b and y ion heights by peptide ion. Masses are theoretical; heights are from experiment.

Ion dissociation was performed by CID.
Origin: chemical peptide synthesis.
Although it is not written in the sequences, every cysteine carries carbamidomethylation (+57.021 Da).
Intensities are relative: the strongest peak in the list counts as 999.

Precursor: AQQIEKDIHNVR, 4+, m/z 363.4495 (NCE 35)
'137.597': 1 [y2^2+];
'175.119': 11 [y1];
'194.619': 4 [y3^2+];
'200.103': 106 [b2];
'213.463': 1 [y5^3+];
'263.148': 78 [y4^2+];
'274.187': 16 [y2];
'294.503': 21 [y7^3+];
'319.690': 999 [y5^2+];
'328.162': 18 [b3];
'337.517': 31 [y8^3+];
'349.695': 38 [b6^2+];
'355.189': 796 [b9^3+];
'375.212': 43 [y9^3+];
'377.204': 29 [y6^2+];
'388.230': 115 [y3];
'393.204': 18 [b10^3+];
'407.209': 300 [b7^2+];
'417.898': 553 [y10^3+];
'426.226': 4 [b11^3+];
'441.246': 64 [b4];
'441.251': 64 [y7^2+];
'460.585': 317 [y11^3+];
'505.773': 20 [y8^2+];
'525.289': 16 [y4];
'532.280': 4 [b9^2+];
'562.315': 21 [y9^2+];
'570.288': 13 [b5];
'589.302': 1 [b10^2+];
'626.344': 2 [y10^2+];
'638.373': 2 [y5];
'690.373': 1 [y11^2+];
'698.383': 1 [b6];
'753.400': 3 [y6];
'813.410': 4 [b7];
'926.494': 1 [b8]

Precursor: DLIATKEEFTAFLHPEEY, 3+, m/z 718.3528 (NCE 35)
'229.118': 17 [b2];
'311.124': 10 [y2];
'342.202': 19 [b3];
'386.216': 1 [b7^2+];
'394.185': 1 [y6^2+];
'413.239': 10 [b4];
'440.166': 3 [y3];
'450.737': 2 [b8^2+];
'467.719': 12 [y7^2+];
'503.237': 11 [y8^2+];
'514.287': 9 [b5];
'524.271': 6 [b9^2+];
'537.219': 131 [y4];
'553.761': 20 [y9^2+];
'574.795': 41 [b10^2+];
'610.314': 66 [b11^2+];
'627.295': 18 [y10^2+];
'642.382': 10 [b6];
'674.278': 101 [y5];
'683.848': 88 [b12^2+];
'740.390': 60 [b13^2+];
'756.338': 1 [y12^2+];
'771.425': 4 [b7];
'787.362': 69 [y6];
'808.920': 366 [b14^2+];
'820.386': 9 [y13^2+];
'857.446': 5 [b15^2+];
'870.909': 30 [y14^2+];
'900.467': 13 [b8];
'906.428': 155 [y15^2+];
'921.967': 147 [b16^2+];
'934.430': 107 [y7];
'962.970': 112 [y16^2+];
'986.489': 999 [b17^2+];
'1005.468': 37 [y8];
'1019.512': 1 [y17^2+];
'1047.536': 15 [b9];
'1106.515': 10 [y9];
'1148.583': 7 [b10];
'1219.620': 17 [b11];
'1253.584': 2 [y10];
'1366.689': 2 [b12];
'1479.773': 3 [b13];
'1511.669': 1 [y12];
'1616.832': 1 [b14]

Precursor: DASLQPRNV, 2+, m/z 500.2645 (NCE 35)
'187.071': 32 [b2];
'232.129': 13 [y2];
'243.145': 3 [y4^2+];
'274.103': 90 [b3];
'307.174': 13 [y5^2+];
'363.716': 21 [y6^2+];
'384.704': 7 [b7^2+];
'387.187': 146 [b4];
'388.230': 29 [y3];
'407.233': 146 [y7^2+];
'441.725': 90 [b8^2+];
'442.751': 6 [y8^2+];
'485.283': 999 [y4];
'515.246': 304 [b5];
'612.299': 8 [b6];
'613.342': 320 [y5];
'726.426': 75 [y6];
'768.400': 27 [b7];
'813.458': 65 [y7];
'882.443': 9 [b8]

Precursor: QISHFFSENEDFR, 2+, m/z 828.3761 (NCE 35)
'242.150': 11 [b2];
'322.187': 999 [y2];
'329.182': 16 [b3];
'380.692': 4 [b6^2+];
'405.175': 6 [y6^2+];
'424.208': 9 [b7^2+];
'437.214': 91 [y3];
'448.691': 61 [y7^2+];
'466.241': 78 [b4];
'488.730': 25 [b8^2+];
'522.225': 7 [y8^2+];
'566.257': 45 [y4];
'610.273': 1 [b10^2+];
'613.309': 123 [b5];
'664.289': 216 [y10^2+];
'667.786': 4 [b11^2+];
'680.300': 184 [y5];
'707.805': 510 [y11^2+];
'741.320': 20 [b12^2+];
'760.378': 110 [b6];
'764.347': 85 [y12^2+];
'809.342': 135 [y6];
'847.410': 19 [b7];
'896.374': 429 [y7];
'976.452': 59 [b8];
'1043.443': 624 [y8];
'1090.495': 18 [b9];
'1190.511': 448 [y9];
'1219.538': 36 [b10];
'1327.570': 74 [y10];
'1334.565': 327 [b11];
'1414.602': 162 [y11];
'1481.633': 35 [b12];
'1527.686': 5 [y12]

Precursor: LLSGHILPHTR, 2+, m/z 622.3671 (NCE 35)
'175.119': 12 [y1];
'227.175': 34 [b2];
'276.167': 57 [y2];
'311.190': 11 [b6^2+];
'312.185': 11 [y5^2+];
'314.207': 17 [b3];
'371.229': 15 [b4];
'413.226': 54 [y3];
'416.258': 15 [b8^2+];
'437.256': 149 [y7^2+];
'465.767': 78 [y8^2+];
'508.288': 353 [b5];
'509.283': 417 [y9^2+];
'510.278': 999 [y4];
'535.311': 23 [b10^2+];
'565.825': 140 [y10^2+];
'623.362': 4 [y5];
'734.456': 461 [b7];
'736.446': 376 [y6];
'831.509': 20 [b8];
'873.505': 77 [y7];
'930.527': 50 [y8];
'968.568': 154 [b9];
'1017.559': 146 [y9];
'1069.615': 39 [b10];
'1130.643': 4 [y10]

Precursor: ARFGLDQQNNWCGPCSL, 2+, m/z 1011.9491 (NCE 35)
'375.214': 15 [b3];
'379.165': 30 [y3];
'432.235': 17 [b4];
'476.217': 315 [y4];
'533.239': 525 [y5];
'545.319': 139 [b5];
'660.346': 484 [b6];
'693.269': 741 [y6];
'745.833': 29 [b12^2+];
'774.344': 20 [b13^2+];
'788.405': 188 [b7];
'822.870': 55 [b14^2+];
'879.349': 459 [y7];
'916.464': 308 [b8];
'976.431': 171 [y16^2+];
'1030.506': 297 [b9];
'1107.435': 142 [y9];
'1144.549': 500 [b10];
'1235.493': 103 [y10];
'1330.629': 999 [b11];
'1363.552': 180 [y11];
'1478.579': 76 [y12];
'1490.659': 874 [b12];
'1547.681': 365 [b13];
'1591.663': 10 [y13];
'1644.734': 7 [b14];
'1648.684': 25 [y14];
'1795.753': 97 [y15]

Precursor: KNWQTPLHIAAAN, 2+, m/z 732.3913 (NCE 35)
'204.098': 1 [y2];
'243.145': 9 [b2];
'275.135': 10 [y3];
'346.172': 36 [y4];
'355.203': 3 [y7^2+];
'403.730': 1 [y8^2+];
'429.224': 14 [b3];
'454.253': 3 [y9^2+];
'459.256': 32 [y5];
'503.267': 94 [b8^2+];
'557.283': 29 [b4];
'559.809': 141 [b9^2+];
'595.327': 317 [b10^2+];
'596.315': 61 [y6];
'611.322': 30 [y11^2+];
'630.846': 589 [b11^2+];
'658.331': 143 [b5];
'666.365': 999 [b12^2+];
'668.344': 46 [y12^2+];
'709.399': 17 [y7];
'755.383': 3 [b6];
'806.452': 190 [y8];
'868.468': 85 [b7];
'907.500': 88 [y9];
'1005.526': 127 [b8];
'1035.558': 20 [y10];
'1118.611': 164 [b9];
'1189.648': 45 [b10];
'1221.637': 50 [y11];
'1260.685': 7 [b11];
'1331.722': 2 [b12];
'1335.680': 62 [y12]

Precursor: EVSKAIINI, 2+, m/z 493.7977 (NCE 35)
'229.118': 275 [b2];
'246.145': 731 [y2];
'258.145': 8 [b5^2+];
'316.150': 20 [b3];
'336.226': 25 [y6^2+];
'359.229': 999 [y3];
'371.229': 41 [b7^2+];
'428.250': 617 [b8^2+];
'444.245': 55 [b4];
'472.313': 225 [y4];
'515.282': 13 [b5];
'543.350': 113 [y5];
'628.366': 184 [b6];
'671.445': 49 [y6];
'741.451': 280 [b7];
'758.477': 261 [y7];
'855.493': 198 [b8];
'857.545': 52 [y8]

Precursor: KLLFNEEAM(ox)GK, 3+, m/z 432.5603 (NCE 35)
'147.113': 7 [y1];
'176.088': 6 [y3^2+];
'178.139': 1 [b3^2+];
'204.134': 56 [y2];
'211.607': 44 [y4^2+];
'242.186': 88 [b2];
'251.673': 9 [b4^2+];
'276.128': 41 [y5^2+];
'308.694': 121 [b5^2+];
'340.650': 99 [y6^2+];
'351.170': 170 [y3];
'355.270': 468 [b3];
'373.216': 596 [b6^2+];
'397.671': 186 [y7^2+];
'422.207': 999 [y4];
'437.737': 38 [b7^2+];
'471.205': 165 [y8^2+];
'473.256': 56 [b8^2+];
'502.339': 327 [b4];
'527.747': 124 [y9^2+];
'546.773': 29 [b9^2+];
'551.249': 586 [y5];
'575.284': 25 [b10^2+];
'584.289': 7 [y10^2+];
'616.382': 149 [b5];
'680.292': 139 [y6];
'745.424': 123 [b6];
'794.335': 3 [y7];
'874.467': 12 [b7]

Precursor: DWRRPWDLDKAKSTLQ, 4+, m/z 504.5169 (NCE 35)
'147.076': 196 [y1];
'205.443': 1 [b4^3+];
'237.794': 5 [b5^3+];
'259.161': 7 [y7^3+];
'260.160': 52 [y2];
'297.503': 4 [y8^3+];
'302.114': 19 [b2];
'307.662': 55 [b4^2+];
'324.190': 60 [y6^2+];
'335.198': 2 [y9^3+];
'338.163': 8 [b7^3+];
'356.188': 20 [b5^2+];
'373.540': 5 [y10^3+];
'375.858': 29 [b8^3+];
'388.237': 318 [y7^2+];
'414.200': 55 [b9^3+];
'448.240': 99 [y4];
'449.228': 398 [b6^2+];
'456.898': 297 [b10^3+];
'458.215': 94 [b3];
'467.917': 205 [y12^3+];
'480.577': 164 [b11^3+];
'506.741': 34 [b7^2+];
'523.276': 250 [b12^3+];
'552.286': 85 [b13^3+];
'559.806': 63 [y10^2+];
'563.283': 272 [b8^2+];
'576.335': 171 [y5];
'585.969': 864 [b14^3+];
'614.316': 373 [b4];
'620.797': 999 [b9^2+];
'634.011': 30 [y15^3+];
'647.372': 229 [y6];
'684.844': 380 [b10^2+];
'701.372': 60 [y12^2+];
'711.369': 21 [b5];
'720.363': 22 [b11^2+];
'775.467': 43 [y7];
'779.423': 6 [y13^2+];
'784.410': 98 [b12^2+];
'827.926': 25 [b13^2+];
'857.473': 91 [y14^2+];
'1012.475': 1 [b7];
'1118.605': 1 [y10];
'1368.681': 1 [b10]

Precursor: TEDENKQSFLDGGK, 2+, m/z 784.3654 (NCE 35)
'231.098': 21 [b2];
'261.156': 344 [y3];
'346.124': 79 [b3];
'362.187': 1 [y7^2+];
'376.183': 174 [y4];
'423.185': 6 [b7^2+];
'426.217': 3 [y8^2+];
'475.167': 68 [b4];
'489.267': 181 [y5];
'490.264': 51 [y9^2+];
'540.236': 9 [b9^2+];
'547.285': 74 [y10^2+];
'589.210': 65 [b5];
'596.778': 7 [b10^2+];
'611.807': 253 [y11^2+];
'636.335': 169 [y6];
'654.291': 26 [b11^2+];
'669.320': 999 [y12^2+];
'682.802': 49 [b12^2+];
'711.313': 30 [b13^2+];
'717.305': 98 [b6];
'723.367': 552 [y7];
'733.842': 113 [y13^2+];
'845.364': 186 [b7];
'851.426': 354 [y8];
'932.396': 77 [b8];
'979.521': 224 [y9];
'1079.464': 102 [b9];
'1093.564': 272 [y10];
'1192.548': 110 [b10];
'1222.606': 82 [y11];
'1307.575': 544 [b11];
'1337.633': 103 [y12];
'1364.596': 23 [b12];
'1421.618': 56 [b13];
'1466.676': 1 [y13]

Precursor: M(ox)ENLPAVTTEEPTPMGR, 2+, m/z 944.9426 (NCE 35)
'277.085': 14 [b2];
'363.181': 6 [y3];
'391.128': 144 [b3];
'460.234': 150 [y4];
'504.212': 384 [b4];
'561.281': 26 [y5];
'601.265': 13 [b5];
'609.295': 17 [y11^2+];
'644.814': 4 [y12^2+];
'658.334': 386 [y6];
'672.302': 23 [b6];
'693.340': 34 [y13^2+];
'749.882': 21 [y14^2+];
'771.371': 202 [b7];
'787.377': 225 [y7];
'806.904': 26 [y15^2+];
'871.425': 6 [y16^2+];
'872.418': 126 [b8];
'916.419': 75 [y8];
'973.466': 12 [b9];
'1017.467': 196 [y9];
'1102.509': 165 [b10];
'1118.515': 560 [y10];
'1217.583': 88 [y11];
'1231.551': 234 [b11];
'1288.620': 56 [y12];
'1328.604': 14 [b12];
'1385.673': 999 [y13];
'1429.651': 155 [b13];
'1498.757': 38 [y14];
'1612.800': 17 [y15];
'1657.745': 14 [b15];
'1714.766': 40 [b16]

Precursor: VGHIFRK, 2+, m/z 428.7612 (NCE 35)
'147.113': 15 [y1];
'157.097': 7 [b2];
'204.124': 5 [b4^2+];
'277.658': 13 [b5^2+];
'282.187': 2 [y4^2+];
'294.156': 201 [b3];
'303.214': 24 [y2];
'350.716': 999 [y5^2+];
'355.708': 87 [b6^2+];
'379.227': 485 [y6^2+];
'407.240': 99 [b4];
'450.282': 277 [y3];
'554.309': 24 [b5];
'563.366': 292 [y4];
'700.425': 25 [y5];
'710.410': 44 [b6];
'757.447': 13 [y6]

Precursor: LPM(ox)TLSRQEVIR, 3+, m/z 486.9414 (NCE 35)
'175.119': 34 [y1];
'194.139': 1 [y3^2+];
'211.144': 88 [b2];
'288.203': 20 [y2];
'322.690': 6 [y5^2+];
'358.180': 33 [b3];
'387.271': 67 [y3];
'400.741': 48 [y6^2+];
'408.226': 31 [b7^2+];
'444.257': 239 [y7^2+];
'459.227': 104 [b4];
'472.255': 85 [b8^2+];
'500.799': 165 [y8^2+];
'516.314': 22 [y4];
'536.776': 64 [b9^2+];
'551.322': 280 [y9^2+];
'572.311': 39 [b5];
'586.311': 64 [b10^2+];
'624.840': 582 [y10^2+];
'642.853': 62 [b11^2+];
'644.373': 44 [y5];
'659.343': 12 [b6];
'673.366': 999 [y11^2+];
'800.474': 5 [y6];
'815.444': 4 [b7];
'887.506': 1 [y7];
'943.503': 1 [b8];
'1000.590': 1 [y8];
'1072.546': 1 [b9];
'1171.614': 2 [b10]